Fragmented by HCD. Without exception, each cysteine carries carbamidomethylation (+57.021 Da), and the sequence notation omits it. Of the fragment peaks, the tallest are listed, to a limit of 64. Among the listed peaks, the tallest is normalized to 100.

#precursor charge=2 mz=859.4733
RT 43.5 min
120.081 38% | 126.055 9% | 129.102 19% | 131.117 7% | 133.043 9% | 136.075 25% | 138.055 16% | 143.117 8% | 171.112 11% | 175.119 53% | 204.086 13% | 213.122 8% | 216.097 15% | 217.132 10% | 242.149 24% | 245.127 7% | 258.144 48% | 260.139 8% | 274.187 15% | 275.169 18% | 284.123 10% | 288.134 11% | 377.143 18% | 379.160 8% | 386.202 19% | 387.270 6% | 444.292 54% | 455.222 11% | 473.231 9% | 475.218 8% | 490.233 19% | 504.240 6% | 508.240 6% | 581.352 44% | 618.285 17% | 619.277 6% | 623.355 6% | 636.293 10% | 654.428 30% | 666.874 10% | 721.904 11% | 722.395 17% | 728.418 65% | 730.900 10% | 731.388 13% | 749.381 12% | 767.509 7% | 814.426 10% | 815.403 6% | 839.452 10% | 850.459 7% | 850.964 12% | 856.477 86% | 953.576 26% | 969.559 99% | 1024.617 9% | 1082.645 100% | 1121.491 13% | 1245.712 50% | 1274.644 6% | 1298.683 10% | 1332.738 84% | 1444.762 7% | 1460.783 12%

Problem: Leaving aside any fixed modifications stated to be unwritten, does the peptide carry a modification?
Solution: The answer is no.

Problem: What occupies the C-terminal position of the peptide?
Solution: R, arginine.

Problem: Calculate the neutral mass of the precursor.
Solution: Applying (m/z − 1.00728) × 2 yields 1716.932 Da.

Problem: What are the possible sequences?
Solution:
- SGLQSYLLQFHGLVR (confidence 99%)

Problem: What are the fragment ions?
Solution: 120.081 -> Imm-F, 136.075 -> Imm-Y, 143.117 -> internal GL-CO, 171.112 -> internal GL, 175.119 -> y1+, 216.097 -> internal QS, 242.149 -> internal LQ, 258.144 -> b3+, 274.187 -> y2+, 379.160 -> internal QSY, 386.202 -> b4+, 387.270 -> y3+, 444.292 -> y4+, 455.222 -> b5-H2O+, 473.231 -> b5+, 581.352 -> y5+, 618.285 -> b6-H2O+, 619.277 -> b6-NH3+, 623.355 -> y10++, 636.293 -> b6+, 666.874 -> y11++, 721.904 -> y12-H2O++, 722.395 -> y12-NH3++, 728.418 -> y6+, 730.900 -> y12++, 749.381 -> b7+, 839.452 -> y7-NH3+, 850.459 -> parent-H2O++, 850.964 -> parent-NH3++, 856.477 -> y7+, 969.559 -> y8+, 1082.645 -> y9+, 1245.712 -> y10+, 1274.644 -> b11+, 1332.738 -> y11+, 1444.762 -> b13+, 1460.783 -> y12+